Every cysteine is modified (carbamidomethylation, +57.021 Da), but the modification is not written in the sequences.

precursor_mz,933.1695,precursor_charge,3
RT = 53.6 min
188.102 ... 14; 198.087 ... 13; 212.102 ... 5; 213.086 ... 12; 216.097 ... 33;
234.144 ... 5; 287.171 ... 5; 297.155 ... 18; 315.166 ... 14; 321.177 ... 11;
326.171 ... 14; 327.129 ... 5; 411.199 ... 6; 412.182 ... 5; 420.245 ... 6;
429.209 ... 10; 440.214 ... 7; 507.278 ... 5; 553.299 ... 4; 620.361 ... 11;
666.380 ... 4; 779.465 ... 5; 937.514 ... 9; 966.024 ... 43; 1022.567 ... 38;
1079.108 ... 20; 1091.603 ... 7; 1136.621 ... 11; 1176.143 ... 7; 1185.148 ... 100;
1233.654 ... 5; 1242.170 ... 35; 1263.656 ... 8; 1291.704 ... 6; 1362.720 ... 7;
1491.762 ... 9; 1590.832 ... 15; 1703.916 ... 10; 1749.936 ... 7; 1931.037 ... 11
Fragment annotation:
1185.148,y_23++
966.024,y_19++
1022.567,y_20++
1242.170,y_24++
216.097,b_2
1079.108,y_21++
297.155,b_3-H2O
1590.832,y_15
188.102,a_2
315.166,b_3
326.171,int(PDI)
198.087,b_2-H2O
213.086,int(PD)
1931.037,y_19
1136.621,y_22++
321.177,y_3
620.361,y_6
1703.916,y_16
429.209,b_4
1491.762,y_14
937.514,y_18++
1263.656,y_12
1362.720,y_13
1176.143,y_23-H2O++
1091.603,y_10
440.214,int(NPDI)
1291.704,y_25++
411.199,b_4-H2O
420.245,y_4
507.278,y_5
287.171,a_3
234.144,y_2
1233.654,y_24-NH3++
412.182,b_4-NH3
212.102,int(NP)
327.129,int(NPD)
553.299,int(PDIIGG)
Peptide call: NTVNPDIIGGLIVEVGDRTVDLSVSSK (prob. 0.99)
Modifications: none
Explained intensity: 97%
Bond coverage: 19 of 26
Organism: Chaetomium thermophilum
Precursor neutral mass: 2796.487 Da
Order taken from the database: N1-T2, G10-L11, G16-D17, R18-D21, S26-K27

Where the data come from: The analysed material came from Thermochaetoides thermophila. Conditions of this sample: material: purified mitochondrial complex I. Proteolysis was carried out with trypsin. Acquired on Orbitrap Fusion Lumos with HCD.